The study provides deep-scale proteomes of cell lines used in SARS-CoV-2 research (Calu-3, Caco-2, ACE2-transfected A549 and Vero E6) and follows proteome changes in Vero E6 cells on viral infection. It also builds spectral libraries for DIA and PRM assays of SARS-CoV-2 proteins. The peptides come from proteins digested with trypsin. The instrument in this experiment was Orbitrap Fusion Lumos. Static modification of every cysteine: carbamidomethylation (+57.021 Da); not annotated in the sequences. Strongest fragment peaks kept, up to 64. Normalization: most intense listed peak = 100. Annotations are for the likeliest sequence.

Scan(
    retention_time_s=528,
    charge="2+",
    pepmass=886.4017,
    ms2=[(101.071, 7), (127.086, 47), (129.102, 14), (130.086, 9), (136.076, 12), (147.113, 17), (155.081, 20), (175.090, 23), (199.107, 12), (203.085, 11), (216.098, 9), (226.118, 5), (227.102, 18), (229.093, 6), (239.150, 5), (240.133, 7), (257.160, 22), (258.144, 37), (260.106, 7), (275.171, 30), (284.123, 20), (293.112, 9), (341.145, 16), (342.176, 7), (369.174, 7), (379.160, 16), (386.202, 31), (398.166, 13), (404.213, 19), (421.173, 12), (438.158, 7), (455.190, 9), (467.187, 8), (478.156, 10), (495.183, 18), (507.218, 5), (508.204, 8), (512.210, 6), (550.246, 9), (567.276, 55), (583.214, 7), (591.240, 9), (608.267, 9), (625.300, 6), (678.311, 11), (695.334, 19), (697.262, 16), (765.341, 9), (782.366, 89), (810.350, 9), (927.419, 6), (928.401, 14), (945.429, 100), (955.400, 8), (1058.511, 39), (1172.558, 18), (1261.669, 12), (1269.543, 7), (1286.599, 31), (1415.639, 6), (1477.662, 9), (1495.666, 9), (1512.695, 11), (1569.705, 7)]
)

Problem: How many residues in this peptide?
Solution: Residue count: 15.

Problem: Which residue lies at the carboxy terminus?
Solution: K, lysine.

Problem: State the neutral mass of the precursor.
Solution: 1770.789 Da, which is the difference m/z − 1.00728 multiplied by 2.

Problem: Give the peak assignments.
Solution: 147.11 -> y1 +K, 275.17 -> y2 +Q, 404.21 -> y3 +E, 567.28 -> y4 +Y, 695.33 -> y5 +Q, 782.37 -> y6 +S, 945.43 -> y7 +Y, 1058.51 -> y8 +L, 1172.56 -> y9 +N, 1286.60 -> y10 +N, 1415.64 -> y11 +E, 1512.70 -> y12 +P, 1569.71 -> y13 +G, 203.09 -> b2 +AM, 260.11 -> b3 +G, 129.10 -> y1-H2O, 130.09 -> y1-NH3, 257.16 -> y2-H2O, 258.14 -> y2-NH3, 386.20 -> y3-H2O, 550.25 -> y4-NH3, 678.31 -> y5-NH3, 765.34 -> y6-NH3, 927.42 -> y7-H2O, 928.40 -> y7-NH3, 1495.67 -> y12-NH3, 583.21 -> b6-NH3, 697.26 -> b7-NH3, 810.35 -> b8-NH3, 175.09 -> a2, 127.09 -> internal-GP-CO, 155.08 -> internal-GP, 199.11 -> internal-PE-CO, 216.10 -> internal-SQ, 227.10 -> internal-PE, 229.09 -> internal-NN, 284.12 -> internal-GPE, 293.11 -> internal-YE, 341.15 -> internal-PEN, 342.18 -> internal-NNL, 379.16 -> internal-YSQ, 398.17 -> internal-GPEN, 421.17 -> internal-QYE, 455.19 -> internal-PENN, 508.20 -> internal-SQYE, 101.07 -> immonium Q, 136.08 -> immonium Y

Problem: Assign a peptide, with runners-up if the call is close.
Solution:
#1 AMGPENNLYSQYEQK - 99%